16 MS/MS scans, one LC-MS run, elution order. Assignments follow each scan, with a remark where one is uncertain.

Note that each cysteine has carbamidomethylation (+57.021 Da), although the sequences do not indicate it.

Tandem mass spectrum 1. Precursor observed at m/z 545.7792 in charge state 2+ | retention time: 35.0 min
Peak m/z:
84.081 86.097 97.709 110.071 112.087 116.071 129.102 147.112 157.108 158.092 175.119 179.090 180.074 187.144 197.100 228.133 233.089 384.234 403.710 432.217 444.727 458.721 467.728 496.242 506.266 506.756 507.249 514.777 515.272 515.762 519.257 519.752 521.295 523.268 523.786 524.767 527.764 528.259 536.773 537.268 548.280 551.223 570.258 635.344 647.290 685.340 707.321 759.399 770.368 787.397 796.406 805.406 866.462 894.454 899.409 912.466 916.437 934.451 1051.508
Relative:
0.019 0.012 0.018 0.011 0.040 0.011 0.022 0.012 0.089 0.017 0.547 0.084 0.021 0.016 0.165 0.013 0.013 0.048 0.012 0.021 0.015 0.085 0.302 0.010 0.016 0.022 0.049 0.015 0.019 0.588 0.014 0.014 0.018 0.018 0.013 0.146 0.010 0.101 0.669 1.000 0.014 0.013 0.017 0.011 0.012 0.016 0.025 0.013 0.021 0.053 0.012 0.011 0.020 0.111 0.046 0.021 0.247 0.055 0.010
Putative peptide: VQRHPFER + a sodium ion in place of a proton (+21.982 Da) (site open), probability 0.90
Precursor neutral mass: 1089.544 Da
Peaks accounted for: 110.071 is Imm-H, 112.087 is Imm-R-NH3, 157.108 is y1-H2O, 158.092 is y1-NH3, 175.119 is y1, 228.133 is b2, 384.234 is b3, 432.217 is y6(2+), 458.721 is b7(2+), 496.242 is y7(2+), 521.295 is b4, 536.773 is precursor-H2O(2+), 537.268 is precursor-NH3(2+), 570.258 is y4, 707.321 is y5, 899.409 is b7-NH3, 916.437 is b7

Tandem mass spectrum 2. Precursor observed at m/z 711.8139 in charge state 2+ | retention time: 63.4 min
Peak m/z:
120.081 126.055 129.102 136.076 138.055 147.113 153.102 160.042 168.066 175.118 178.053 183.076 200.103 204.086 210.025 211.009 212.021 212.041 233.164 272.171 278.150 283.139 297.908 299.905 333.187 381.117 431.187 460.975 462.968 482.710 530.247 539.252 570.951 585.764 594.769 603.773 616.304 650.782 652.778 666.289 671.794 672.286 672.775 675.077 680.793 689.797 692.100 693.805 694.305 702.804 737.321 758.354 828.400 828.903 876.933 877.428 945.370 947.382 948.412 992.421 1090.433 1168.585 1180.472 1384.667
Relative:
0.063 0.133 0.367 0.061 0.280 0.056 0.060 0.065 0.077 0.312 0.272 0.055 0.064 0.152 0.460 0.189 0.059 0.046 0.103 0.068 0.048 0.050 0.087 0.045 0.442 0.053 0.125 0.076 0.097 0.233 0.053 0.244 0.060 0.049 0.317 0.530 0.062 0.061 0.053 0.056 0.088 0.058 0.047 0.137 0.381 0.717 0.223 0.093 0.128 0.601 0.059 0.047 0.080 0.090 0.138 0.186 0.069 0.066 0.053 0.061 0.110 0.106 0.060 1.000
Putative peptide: no confident match
Precursor neutral mass: 1421.613 Da

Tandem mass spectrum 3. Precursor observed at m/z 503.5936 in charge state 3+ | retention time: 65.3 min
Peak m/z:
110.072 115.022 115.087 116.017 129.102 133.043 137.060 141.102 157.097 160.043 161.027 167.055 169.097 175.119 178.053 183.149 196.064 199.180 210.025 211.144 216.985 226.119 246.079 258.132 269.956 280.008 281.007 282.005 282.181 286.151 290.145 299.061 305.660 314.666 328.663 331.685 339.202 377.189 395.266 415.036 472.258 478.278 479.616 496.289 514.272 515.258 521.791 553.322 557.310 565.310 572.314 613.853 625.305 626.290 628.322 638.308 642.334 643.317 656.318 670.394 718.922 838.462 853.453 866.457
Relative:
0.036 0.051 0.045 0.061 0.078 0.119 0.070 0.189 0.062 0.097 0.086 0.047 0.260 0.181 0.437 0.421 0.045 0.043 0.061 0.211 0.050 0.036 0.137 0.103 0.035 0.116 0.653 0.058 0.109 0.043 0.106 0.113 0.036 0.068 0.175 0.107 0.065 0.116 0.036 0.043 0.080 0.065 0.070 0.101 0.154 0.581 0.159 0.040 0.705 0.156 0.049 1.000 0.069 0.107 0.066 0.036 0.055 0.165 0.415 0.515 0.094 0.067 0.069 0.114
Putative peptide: ERPLCPLQPQN(deam)R, probability 0.95
Chemical formula: C63H105N21O20S | Matched intensity: 28% | Precursor neutral mass: 1507.759 Da
Peaks accounted for: 133.043 is Imm-C(cam), 175.119 is y1, 258.132 is y4(2+), 286.151 is b2, 290.145 is y2, 328.663 is b5(2+), 339.202 is int PLQ, 377.189 is b6(2+), 478.278 is b4-H2O, 496.289 is b4, 515.258 is y4, 626.290 is y5-NH3, 628.322 is a5, 638.308 is b5-H2O, 643.317 is y5, 656.318 is b5, 838.462 is a7, 853.453 is y7, 866.457 is b7

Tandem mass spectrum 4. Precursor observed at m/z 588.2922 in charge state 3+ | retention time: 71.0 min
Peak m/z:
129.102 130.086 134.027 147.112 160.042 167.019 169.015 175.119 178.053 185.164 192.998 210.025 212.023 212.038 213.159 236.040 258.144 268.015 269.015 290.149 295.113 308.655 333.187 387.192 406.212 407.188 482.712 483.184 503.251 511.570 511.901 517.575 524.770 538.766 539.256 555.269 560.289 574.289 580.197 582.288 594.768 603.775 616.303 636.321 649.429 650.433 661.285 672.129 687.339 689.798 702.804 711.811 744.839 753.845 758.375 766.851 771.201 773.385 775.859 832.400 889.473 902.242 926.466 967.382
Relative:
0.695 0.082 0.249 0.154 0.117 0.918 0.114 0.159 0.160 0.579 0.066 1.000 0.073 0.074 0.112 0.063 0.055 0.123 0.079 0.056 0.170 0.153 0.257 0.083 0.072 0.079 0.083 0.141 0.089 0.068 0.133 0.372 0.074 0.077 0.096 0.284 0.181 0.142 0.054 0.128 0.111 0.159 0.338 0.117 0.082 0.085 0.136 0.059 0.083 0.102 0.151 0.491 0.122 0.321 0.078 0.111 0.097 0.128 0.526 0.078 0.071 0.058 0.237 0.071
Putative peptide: VIKTDELPAAAPADSAR with a calcium ion in place of two protons (+37.947 Da); the site is not settled, probability 0.90
Precursor neutral mass: 1761.855 Da
Peaks accounted for: 175.119 is y1, 185.164 is a2, 213.159 is b2, 308.655 is y6(2+), 333.187 is y3, 503.251 is b9(2+), 517.575 is y15(3+), 538.766 is b10(2+), 555.269 is y16(3+), 574.289 is b11(2+), 582.288 is precursor-H2O(3+), 594.768 is y12-H2O(2+), 603.775 is y12(2+), 616.303 is y6, 661.285 is y13(2+), 687.339 is y7, 702.804 is y14-H2O(2+), 711.811 is y14(2+), 758.375 is y8, 766.851 is y15-H2O(2+), 775.859 is y15(2+), 832.400 is y16(2+), 926.466 is y10

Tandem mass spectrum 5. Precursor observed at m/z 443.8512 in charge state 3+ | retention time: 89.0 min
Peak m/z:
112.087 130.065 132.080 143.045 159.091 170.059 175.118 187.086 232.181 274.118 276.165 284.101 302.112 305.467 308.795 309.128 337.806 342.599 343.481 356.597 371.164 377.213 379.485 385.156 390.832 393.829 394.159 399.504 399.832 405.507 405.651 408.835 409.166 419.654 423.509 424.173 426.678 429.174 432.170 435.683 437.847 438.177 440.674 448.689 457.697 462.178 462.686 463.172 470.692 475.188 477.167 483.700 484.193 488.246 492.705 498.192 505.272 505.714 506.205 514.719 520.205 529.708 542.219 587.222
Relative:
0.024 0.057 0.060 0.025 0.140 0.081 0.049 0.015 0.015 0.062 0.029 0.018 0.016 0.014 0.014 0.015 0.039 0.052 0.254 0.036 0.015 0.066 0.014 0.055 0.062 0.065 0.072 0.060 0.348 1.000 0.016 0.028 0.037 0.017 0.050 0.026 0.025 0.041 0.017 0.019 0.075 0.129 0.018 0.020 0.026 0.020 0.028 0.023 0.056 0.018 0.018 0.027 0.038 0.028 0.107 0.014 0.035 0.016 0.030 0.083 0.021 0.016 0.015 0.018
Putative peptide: DWNEELQTTR plus a calcium ion in place of two protons (+37.947 Da), site not determined, probability 0.75
Precursor neutral mass: 1328.532 Da
Peaks accounted for: 112.087 is Imm-R-NH3, 159.091 is Imm-W, 175.118 is y1, 274.118 is a2, 276.165 is y2, 284.101 is b2-H2O, 302.112 is b2, 305.467 is y7(3+), 343.481 is y8(3+), 377.213 is y3, 405.507 is y9(3+), 437.847 is precursor-H2O(3+), 438.177 is precursor-NH3(3+), 448.689 is y7-H2O(2+), 457.697 is y7(2+), 488.246 is y4-NH3, 505.272 is y4, 505.714 is y8-H2O(2+), 506.205 is y8-NH3(2+), 514.719 is y8(2+)

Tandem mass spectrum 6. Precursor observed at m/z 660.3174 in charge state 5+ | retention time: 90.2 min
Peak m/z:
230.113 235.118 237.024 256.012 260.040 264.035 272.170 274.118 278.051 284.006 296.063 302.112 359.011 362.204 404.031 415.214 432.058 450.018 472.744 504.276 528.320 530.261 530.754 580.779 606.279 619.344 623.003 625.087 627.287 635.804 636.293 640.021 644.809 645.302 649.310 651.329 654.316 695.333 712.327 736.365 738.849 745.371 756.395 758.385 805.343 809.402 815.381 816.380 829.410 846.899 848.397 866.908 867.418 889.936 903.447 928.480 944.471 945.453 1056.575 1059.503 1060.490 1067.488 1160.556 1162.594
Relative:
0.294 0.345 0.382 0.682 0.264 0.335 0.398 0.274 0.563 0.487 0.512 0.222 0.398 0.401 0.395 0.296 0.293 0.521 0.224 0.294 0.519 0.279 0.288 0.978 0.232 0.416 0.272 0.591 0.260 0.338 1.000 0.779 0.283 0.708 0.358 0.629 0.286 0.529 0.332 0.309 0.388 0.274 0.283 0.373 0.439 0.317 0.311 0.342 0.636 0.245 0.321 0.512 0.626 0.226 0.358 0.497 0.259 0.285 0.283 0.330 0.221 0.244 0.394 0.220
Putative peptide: DWKSQLAVPHPETQDSSTQTDTSHSGITNK with an M+2 precursor, probability 0.99
Chemical formula: C138H215N41O53 | Matched intensity: 49% | Precursor neutral mass: 3296.551 Da (M+2 peak)
Peaks accounted for: 230.113 is int TQ, 235.118 is int PH, 274.118 is a2, 302.112 is b2, 362.204 is y3, 415.214 is b7(2+), 472.744 is y9(2+), 504.276 is b9-H2O(2+), 530.261 is y10(2+), 580.779 is y11(2+), 619.344 is y6, 627.287 is b5-H2O, 635.804 is y12-H2O(2+), 636.293 is b17(3+), 644.809 is y12(2+), 645.302 is b5, 695.333 is y13(2+), 736.365 is b13-H2O(2+), 738.849 is y14(2+), 745.371 is b13(2+), 756.395 is y7, 758.385 is b6, 809.402 is b14(2+), 829.410 is b7, 866.908 is b15(2+), 928.480 is b8, 944.471 is y9, 945.453 is b17-NH3(2+), 1059.503 is y10, 1067.488 is y20(2+), 1160.556 is y11, 1162.594 is b10

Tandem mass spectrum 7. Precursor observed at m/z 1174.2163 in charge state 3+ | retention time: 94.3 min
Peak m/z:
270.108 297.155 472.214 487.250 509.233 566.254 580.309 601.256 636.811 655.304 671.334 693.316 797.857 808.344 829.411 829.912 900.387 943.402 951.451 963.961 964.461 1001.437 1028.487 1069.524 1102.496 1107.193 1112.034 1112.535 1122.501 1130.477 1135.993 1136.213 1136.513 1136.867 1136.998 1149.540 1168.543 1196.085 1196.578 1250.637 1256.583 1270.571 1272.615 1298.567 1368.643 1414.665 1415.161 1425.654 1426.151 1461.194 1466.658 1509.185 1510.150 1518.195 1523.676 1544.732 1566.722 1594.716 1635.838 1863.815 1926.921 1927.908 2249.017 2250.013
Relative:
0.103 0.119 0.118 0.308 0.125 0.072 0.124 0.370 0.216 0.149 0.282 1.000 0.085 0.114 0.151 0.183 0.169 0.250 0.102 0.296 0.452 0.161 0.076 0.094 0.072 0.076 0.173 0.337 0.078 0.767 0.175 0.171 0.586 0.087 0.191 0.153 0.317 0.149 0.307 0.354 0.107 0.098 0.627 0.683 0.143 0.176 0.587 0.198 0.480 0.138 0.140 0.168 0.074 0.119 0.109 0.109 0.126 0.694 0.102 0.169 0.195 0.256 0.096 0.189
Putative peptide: DRAEEPMATEPAPAGAPGDLGSQPPAAKDPSPSVQG with a sodium ion in place of a proton (+21.982 Da) (unlocalised), probability 0.40
Precursor neutral mass: 3519.627 Da
Peaks accounted for: 270.108 is int PGD, 297.155 is int APAG, 472.214 is b4, 487.250 is y5, 601.256 is b5, 636.811 is y13(2+), 671.334 is y7, 797.857 is b16(2+), 808.344 is y8, 829.411 is y17(2+), 829.912 is y17(2+)+i, 900.387 is b8, 963.961 is y20(2+), 964.461 is y20(2+)+i, 1001.437 is b9, 1112.034 is y24(2+), 1112.535 is y24(2+)+i, 1130.477 is b10, 1168.543 is precursor-NH3(3+), 1196.085 is y26(2+), 1196.578 is y26(2+)+i, 1270.571 is a12, 1272.615 is y13, 1298.567 is b12, 1425.654 is b29(2+), 1426.151 is b29(2+)+i, 1466.658 is b14, 1509.185 is b31-NH3(2+), 1523.676 is b15, 1544.732 is y16, 1566.722 is a16, 1594.716 is b16, 1863.815 is b19, 1926.921 is y20, 1927.908 is y20+i, 2249.017 is b23, 2250.013 is b23+i

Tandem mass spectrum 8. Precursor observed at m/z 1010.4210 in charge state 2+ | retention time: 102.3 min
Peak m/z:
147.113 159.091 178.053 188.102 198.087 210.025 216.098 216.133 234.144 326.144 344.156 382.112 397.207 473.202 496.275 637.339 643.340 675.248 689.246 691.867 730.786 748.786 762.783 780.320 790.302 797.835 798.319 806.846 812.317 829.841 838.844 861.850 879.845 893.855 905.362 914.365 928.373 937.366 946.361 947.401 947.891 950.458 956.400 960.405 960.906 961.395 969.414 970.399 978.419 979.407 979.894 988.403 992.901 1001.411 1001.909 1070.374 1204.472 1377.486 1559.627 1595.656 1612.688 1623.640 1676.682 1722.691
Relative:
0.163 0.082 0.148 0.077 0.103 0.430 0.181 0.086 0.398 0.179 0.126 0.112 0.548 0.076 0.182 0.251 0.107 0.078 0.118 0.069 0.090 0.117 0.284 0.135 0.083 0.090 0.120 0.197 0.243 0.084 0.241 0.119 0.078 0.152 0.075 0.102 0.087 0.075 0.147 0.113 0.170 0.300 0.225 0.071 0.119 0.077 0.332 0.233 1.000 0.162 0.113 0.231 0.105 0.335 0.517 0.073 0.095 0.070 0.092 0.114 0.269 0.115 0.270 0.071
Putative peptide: NTQPIM(ox)DTDGSYFVYSK + a calcium ion in place of two protons (+37.947 Da) (site open), probability 0.90
Precursor neutral mass: 2018.827 Da
Peaks accounted for: 147.113 is y1, 188.102 is a2, 198.087 is b2-H2O, 216.098 is b2, 216.133 is y2-H2O, 234.144 is y2, 326.144 is b3-H2O, 344.156 is b3, 397.207 is y3, 496.275 is y4, 643.340 is y5, 790.302 is b7-CH4SO, 806.846 is y14-CH4SO(2+), 829.841 is y14-H2O(2+), 838.844 is y14(2+), 950.458 is y8, 978.419 is precursor-CH4SO(2+), 1001.411 is precursor-H2O(2+), 1001.909 is precursor-NH3(2+), 1070.374 is b9, 1377.486 is b12, 1559.627 is b14-CH4SO, 1612.688 is y14-CH4SO, 1623.640 is b14, 1676.682 is y14, 1722.691 is b15-CH4SO

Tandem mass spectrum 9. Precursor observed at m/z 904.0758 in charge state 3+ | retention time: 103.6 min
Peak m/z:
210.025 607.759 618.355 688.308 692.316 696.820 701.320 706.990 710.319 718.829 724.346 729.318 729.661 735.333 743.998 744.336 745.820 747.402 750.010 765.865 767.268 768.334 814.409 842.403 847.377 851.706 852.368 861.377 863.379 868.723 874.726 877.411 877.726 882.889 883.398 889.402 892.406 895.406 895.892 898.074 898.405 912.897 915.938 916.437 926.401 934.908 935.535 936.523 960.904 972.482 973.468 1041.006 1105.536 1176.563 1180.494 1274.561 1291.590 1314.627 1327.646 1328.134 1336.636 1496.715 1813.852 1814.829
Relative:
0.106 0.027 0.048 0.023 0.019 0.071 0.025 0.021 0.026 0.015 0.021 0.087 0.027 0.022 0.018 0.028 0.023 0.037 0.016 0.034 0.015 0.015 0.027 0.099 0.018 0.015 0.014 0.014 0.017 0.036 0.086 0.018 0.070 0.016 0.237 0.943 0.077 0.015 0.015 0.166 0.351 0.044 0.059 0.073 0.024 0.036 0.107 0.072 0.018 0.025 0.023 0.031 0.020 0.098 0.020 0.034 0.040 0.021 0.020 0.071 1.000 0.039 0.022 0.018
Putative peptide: LGYEEHIPGQTRDWNEELQTTR + a calcium ion in place of two protons (+37.947 Da) (site open), probability 0.40
Precursor neutral mass: 2709.206 Da
Peaks accounted for: 618.355 is y5, 701.320 is b12-H2O(2+), 710.319 is b12(2+), 724.346 is y11(2+), 747.402 is y6, 765.865 is y12-H2O(2+), 767.268 is b6, 847.377 is y20(3+), 852.368 is b14-NH3(2+), 898.074 is precursor-H2O(3+), 898.405 is precursor-NH3(3+), 915.938 is y15(2+), 916.437 is y15(2+)+i, 972.482 is y16(2+), 1041.006 is y17(2+), 1105.536 is y18(2+), 1176.563 is y9, 1274.561 is y10-NH3, 1291.590 is y10, 1813.852 is y15-NH3

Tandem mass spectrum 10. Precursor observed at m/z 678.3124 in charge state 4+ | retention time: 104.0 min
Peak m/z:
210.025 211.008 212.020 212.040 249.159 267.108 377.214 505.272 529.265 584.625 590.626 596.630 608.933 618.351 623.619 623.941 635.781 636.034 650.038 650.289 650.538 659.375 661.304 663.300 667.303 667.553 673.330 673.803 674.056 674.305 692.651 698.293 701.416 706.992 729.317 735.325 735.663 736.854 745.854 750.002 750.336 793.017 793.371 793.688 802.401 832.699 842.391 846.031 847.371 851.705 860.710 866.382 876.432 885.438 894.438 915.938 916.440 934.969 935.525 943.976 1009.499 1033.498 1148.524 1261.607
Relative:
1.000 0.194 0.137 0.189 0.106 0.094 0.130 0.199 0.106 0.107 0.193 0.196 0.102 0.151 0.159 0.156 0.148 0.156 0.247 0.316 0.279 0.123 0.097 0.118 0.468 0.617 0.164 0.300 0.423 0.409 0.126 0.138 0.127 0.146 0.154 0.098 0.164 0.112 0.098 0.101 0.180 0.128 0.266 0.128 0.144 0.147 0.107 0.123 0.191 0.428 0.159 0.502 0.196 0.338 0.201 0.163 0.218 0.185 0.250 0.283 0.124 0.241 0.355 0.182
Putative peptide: no reliable match
Precursor neutral mass: 2709.220 Da

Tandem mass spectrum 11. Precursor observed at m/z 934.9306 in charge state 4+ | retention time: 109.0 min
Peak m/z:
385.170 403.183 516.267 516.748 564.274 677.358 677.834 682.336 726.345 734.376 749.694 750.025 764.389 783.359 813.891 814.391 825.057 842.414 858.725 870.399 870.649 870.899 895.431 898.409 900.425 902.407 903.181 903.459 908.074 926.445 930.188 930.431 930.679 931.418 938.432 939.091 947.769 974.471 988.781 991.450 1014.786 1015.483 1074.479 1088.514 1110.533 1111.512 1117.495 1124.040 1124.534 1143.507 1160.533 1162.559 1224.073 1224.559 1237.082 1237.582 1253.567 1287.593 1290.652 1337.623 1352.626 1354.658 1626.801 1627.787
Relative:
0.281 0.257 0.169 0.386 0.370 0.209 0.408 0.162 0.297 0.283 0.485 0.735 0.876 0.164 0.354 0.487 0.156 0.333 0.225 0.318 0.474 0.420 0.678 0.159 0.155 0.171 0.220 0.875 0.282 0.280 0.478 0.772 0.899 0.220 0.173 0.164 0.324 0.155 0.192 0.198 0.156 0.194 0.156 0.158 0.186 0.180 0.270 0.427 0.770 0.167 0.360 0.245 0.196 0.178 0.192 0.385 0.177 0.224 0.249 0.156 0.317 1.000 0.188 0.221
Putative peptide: KEKEEEELFPESERPEMLSEQEHMSISGSSAR with an M+1 precursor, probability 0.25; KEKEEEELFPESERPEMLSEQ(deam)EHMSISGSSAR, probability 0.10
Precursor neutral mass: 3735.693 Da (M+1 peak)
Peaks accounted for, assuming the first: 516.748 is y10(2+), 564.274 is y6, 677.358 is y7, 764.389 is y8, 783.359 is y21(3+), 858.725 is y23(3+), 870.399 is y30(4+), 870.649 is y30(4+)+i, 870.899 is y30(4+)+2i, 895.431 is y9, 902.407 is b7, 930.188 is precursor-H2O(4+), 930.431 is precursor-NH3(4+), 930.679 is precursor-NH3(4+)+i, 931.418 is y17-NH3(2+), 947.769 is b23(3+), 991.450 is b24(3+), 1015.483 is b8, 1074.479 is y28(3+), 1117.495 is y29(3+), 1162.559 is b9, 1224.073 is b20(2+), 1287.593 is y23(2+), 1352.626 is b22(2+)

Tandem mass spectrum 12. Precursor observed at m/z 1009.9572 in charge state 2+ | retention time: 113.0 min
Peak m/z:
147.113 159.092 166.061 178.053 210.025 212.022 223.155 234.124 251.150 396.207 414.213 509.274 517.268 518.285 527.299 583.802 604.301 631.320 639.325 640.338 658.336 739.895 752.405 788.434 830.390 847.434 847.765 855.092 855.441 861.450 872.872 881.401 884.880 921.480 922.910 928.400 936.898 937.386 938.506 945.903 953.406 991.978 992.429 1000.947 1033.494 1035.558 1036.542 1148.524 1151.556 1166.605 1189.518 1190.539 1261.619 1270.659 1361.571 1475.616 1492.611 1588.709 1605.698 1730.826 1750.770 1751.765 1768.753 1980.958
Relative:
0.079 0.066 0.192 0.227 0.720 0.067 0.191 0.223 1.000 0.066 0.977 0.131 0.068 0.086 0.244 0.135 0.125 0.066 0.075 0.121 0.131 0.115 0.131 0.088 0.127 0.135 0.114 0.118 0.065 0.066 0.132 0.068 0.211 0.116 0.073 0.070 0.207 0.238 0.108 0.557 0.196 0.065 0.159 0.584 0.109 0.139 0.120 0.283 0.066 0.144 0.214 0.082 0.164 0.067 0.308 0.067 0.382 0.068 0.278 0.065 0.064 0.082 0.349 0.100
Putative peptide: LHYIMGDYAEALSNQQK plus a potassium ion in place of a proton (+37.956 Da), site not determined, probability 0.90
Precursor neutral mass: 2017.900 Da
Peaks accounted for: 147.113 is y1, 223.155 is a2, 251.150 is b2, 396.207 is b3-H2O, 414.213 is b3, 517.268 is y4, 527.299 is b4, 604.301 is y5, 640.338 is b5-H2O, 658.336 is b5, 788.434 is y7, 830.390 is b7, 872.872 is b15(2+), 884.880 is y15(2+), 928.400 is b16-NH3(2+), 936.898 is b16(2+), 953.406 is y16(2+), 1000.947 is precursor-H2O(2+), 1189.518 is y10, 1361.571 is y12, 1492.611 is y13, 1605.698 is y14, 1750.770 is y15-H2O, 1751.765 is y15-NH3, 1768.753 is y15

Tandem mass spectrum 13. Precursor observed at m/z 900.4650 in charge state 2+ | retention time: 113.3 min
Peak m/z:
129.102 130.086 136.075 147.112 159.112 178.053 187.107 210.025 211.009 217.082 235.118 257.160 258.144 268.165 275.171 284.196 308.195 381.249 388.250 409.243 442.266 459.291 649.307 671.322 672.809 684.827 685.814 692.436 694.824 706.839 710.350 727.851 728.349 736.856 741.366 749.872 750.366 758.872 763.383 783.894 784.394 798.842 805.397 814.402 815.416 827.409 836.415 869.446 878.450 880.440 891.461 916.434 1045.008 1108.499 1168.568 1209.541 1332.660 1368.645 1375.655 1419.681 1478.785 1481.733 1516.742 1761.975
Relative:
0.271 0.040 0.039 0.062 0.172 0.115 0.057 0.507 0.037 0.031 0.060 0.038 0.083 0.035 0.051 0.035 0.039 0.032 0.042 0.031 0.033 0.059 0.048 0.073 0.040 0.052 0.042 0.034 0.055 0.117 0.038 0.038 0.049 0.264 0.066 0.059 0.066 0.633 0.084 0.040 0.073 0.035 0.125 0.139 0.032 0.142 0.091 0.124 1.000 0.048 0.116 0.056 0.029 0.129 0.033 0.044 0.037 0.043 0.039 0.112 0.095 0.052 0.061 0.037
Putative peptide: LGLPPLTPEQQEALQK plus a calcium ion in place of two protons (+37.947 Da), site not determined, probability 0.90
Precursor neutral mass: 1798.915 Da
Peaks accounted for: 129.102 is y1-H2O, 130.086 is y1-NH3, 147.112 is y1, 257.160 is y2-H2O, 258.144 is y2-NH3, 268.165 is int GLP, 275.171 is y2, 284.196 is b3, 308.195 is int LPP, 381.249 is b4, 388.250 is y3, 409.243 is int PPLT, 442.266 is y4-NH3, 459.291 is y4, 692.436 is b7, 710.350 is y12(2+), 749.872 is y13-H2O(2+), 750.366 is y13-NH3(2+), 758.872 is y13(2+), 815.416 is y14(2+), 891.461 is precursor-H2O(2+), 1108.499 is y9, 1209.541 is y10, 1419.681 is y12, 1516.742 is y13

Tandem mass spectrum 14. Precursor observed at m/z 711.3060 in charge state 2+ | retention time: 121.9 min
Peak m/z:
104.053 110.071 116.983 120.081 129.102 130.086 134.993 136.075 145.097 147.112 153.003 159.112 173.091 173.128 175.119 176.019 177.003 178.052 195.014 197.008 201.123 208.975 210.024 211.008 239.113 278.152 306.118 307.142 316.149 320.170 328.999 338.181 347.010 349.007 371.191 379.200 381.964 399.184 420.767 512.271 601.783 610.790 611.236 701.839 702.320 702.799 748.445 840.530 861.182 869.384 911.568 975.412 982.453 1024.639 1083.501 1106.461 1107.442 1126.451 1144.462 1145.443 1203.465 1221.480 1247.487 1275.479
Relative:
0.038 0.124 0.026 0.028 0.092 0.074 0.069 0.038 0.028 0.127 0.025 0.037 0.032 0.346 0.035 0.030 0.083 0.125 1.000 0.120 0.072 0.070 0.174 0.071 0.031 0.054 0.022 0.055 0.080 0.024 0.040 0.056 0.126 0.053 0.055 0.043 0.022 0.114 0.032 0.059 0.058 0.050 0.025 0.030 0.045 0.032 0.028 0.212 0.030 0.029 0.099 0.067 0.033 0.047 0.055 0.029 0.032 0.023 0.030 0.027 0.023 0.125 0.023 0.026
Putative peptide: SIDMSWDSVTMK plus a sodium ion in place of a proton (+21.982 Da), site not determined, probability 0.90
Precursor neutral mass: 1420.597 Da
Peaks accounted for: 104.053 is Imm-M, 129.102 is y1-H2O, 130.086 is y1-NH3, 147.112 is y1, 173.128 is a2, 201.123 is b2, 278.152 is y2, 316.149 is b3, 379.200 is y3, 702.799 is precursor-NH3(2+), 975.412 is y8, 1106.461 is y9, 1126.451 is b10-H2O, 1144.462 is b10, 1203.465 is y10-H2O, 1221.480 is y10, 1275.479 is b11

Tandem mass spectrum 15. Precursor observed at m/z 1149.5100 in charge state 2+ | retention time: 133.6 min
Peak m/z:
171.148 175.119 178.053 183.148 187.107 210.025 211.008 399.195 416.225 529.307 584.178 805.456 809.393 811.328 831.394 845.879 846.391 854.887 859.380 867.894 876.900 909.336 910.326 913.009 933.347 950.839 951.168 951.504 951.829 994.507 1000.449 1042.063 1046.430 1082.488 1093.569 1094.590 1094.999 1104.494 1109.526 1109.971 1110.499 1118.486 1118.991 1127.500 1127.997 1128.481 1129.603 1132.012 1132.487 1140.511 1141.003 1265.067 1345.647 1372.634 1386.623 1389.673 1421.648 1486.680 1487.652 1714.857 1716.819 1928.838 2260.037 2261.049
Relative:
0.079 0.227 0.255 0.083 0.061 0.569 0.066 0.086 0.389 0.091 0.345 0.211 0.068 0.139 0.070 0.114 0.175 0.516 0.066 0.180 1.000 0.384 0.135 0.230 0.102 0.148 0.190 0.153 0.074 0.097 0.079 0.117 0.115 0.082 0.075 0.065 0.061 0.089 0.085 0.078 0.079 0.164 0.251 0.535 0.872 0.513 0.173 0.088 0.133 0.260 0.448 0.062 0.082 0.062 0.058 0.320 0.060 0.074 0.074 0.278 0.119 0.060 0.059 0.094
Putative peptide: GLEMDPIDCTPPEYILPGSR and a calcium ion in place of two protons (+37.947 Da), position not fixed by the fragments, probability 0.40
Precursor neutral mass: 2297.005 Da
Peaks accounted for: 175.119 is y1, 399.195 is y4-NH3, 416.225 is y4, 529.307 is y5, 584.178 is b5, 805.456 is y7, 809.393 is y14(2+), 909.336 is b8, 1140.511 is precursor-H2O(2+), 1141.003 is precursor-NH3(2+), 1372.634 is y12-NH3, 1389.673 is y12, 1486.680 is y13-H2O, 1714.857 is y15

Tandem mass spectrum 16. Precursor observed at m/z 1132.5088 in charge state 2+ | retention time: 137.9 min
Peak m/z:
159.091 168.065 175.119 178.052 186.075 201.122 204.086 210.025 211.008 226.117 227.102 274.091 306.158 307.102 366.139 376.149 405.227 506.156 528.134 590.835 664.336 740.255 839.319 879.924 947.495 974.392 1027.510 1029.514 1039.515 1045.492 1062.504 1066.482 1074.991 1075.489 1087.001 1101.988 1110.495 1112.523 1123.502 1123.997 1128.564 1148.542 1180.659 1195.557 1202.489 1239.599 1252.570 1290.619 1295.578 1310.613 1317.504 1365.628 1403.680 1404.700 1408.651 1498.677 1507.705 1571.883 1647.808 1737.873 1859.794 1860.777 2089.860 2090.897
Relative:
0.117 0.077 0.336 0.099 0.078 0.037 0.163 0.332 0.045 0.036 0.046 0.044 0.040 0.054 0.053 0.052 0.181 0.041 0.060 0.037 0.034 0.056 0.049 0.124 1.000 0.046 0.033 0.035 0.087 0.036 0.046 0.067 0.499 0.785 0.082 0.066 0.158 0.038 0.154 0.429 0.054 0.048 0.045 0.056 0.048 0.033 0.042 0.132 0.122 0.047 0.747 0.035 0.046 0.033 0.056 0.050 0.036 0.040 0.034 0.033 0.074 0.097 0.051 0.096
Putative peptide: unknown
Precursor neutral mass: 2263.003 Da

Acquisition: Organisms in this study: Homo sapiens and Mus musculus. The protease used was trypsin. The spectra were recorded on Q Exactive.